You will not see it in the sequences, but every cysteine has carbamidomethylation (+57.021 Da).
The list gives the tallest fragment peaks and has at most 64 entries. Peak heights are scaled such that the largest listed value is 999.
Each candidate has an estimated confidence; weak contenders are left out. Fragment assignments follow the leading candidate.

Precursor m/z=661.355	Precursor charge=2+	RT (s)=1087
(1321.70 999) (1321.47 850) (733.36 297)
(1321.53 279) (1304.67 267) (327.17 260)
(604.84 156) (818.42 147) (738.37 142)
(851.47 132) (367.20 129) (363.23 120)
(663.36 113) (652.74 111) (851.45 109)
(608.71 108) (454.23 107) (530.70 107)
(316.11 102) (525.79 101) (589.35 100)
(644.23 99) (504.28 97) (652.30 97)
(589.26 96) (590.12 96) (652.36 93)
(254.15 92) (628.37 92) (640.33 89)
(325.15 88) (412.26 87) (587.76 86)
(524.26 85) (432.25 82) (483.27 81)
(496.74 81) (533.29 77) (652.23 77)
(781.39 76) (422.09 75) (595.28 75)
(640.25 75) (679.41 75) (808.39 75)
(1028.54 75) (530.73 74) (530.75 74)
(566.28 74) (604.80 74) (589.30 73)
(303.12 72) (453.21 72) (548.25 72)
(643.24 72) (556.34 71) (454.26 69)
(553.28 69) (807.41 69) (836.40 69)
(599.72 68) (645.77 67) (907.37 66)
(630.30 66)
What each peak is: [(738.37, "y6+"), (851.47, "y7+"), (454.23, "b5-NH3+"), (652.36, "precursor-H2O++")]
Rank 1: LGNSVLTYADIR
ID confidence: toss-up, 60%
Measured neutral mass: 1320.695 Da

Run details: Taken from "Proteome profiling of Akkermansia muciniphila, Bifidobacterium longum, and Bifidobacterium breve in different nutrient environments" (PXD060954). The sample analysed here came from Akkermansia muciniphila ATCC BAA-835. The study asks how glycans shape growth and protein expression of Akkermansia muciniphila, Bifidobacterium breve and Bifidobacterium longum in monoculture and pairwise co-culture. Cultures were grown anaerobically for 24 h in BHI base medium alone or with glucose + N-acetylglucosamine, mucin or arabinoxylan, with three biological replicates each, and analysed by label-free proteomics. Sample details: strain: ATCC BAA-835; treatment: monoculture; medium: BHI base medium; material: cell pellet; time: 24 h. The digesting enzyme was trypsin. MS instrument: timsTOF Pro.